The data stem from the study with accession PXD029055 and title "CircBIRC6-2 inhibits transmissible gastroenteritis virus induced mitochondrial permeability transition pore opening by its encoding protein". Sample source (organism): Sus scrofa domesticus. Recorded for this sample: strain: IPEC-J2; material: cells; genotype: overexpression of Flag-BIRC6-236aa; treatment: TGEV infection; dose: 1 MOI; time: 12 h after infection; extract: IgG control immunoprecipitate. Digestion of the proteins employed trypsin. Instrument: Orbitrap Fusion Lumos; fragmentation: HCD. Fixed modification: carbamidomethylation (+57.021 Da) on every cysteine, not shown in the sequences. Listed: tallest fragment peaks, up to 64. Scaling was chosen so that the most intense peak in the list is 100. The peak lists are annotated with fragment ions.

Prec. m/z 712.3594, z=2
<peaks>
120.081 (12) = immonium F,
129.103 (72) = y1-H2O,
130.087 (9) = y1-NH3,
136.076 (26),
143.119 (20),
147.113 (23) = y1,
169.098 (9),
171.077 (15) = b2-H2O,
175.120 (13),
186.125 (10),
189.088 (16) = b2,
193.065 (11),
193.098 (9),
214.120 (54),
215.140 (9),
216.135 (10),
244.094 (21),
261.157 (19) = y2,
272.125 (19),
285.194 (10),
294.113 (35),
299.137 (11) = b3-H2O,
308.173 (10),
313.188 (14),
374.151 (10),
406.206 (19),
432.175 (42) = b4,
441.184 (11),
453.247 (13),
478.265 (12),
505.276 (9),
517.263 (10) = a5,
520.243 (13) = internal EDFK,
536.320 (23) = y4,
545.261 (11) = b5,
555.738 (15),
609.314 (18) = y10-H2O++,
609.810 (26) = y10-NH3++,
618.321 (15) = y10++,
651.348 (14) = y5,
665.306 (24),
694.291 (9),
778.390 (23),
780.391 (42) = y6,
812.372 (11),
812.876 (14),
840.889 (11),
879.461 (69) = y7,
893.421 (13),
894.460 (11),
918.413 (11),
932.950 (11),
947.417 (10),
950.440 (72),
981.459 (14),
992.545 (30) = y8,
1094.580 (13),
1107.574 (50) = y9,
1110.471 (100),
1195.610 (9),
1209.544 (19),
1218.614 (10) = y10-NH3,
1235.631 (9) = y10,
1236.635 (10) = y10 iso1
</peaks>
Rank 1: STQDIVEDFKNK
Assignment confidence: very high
PTMs: none | Share of listed intensity explained: 43% | Cleavages seen: 9 of 11 | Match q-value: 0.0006 | Observed mass: 1422.704 Da | Stretches of unproven order: S1-T2, F9-K10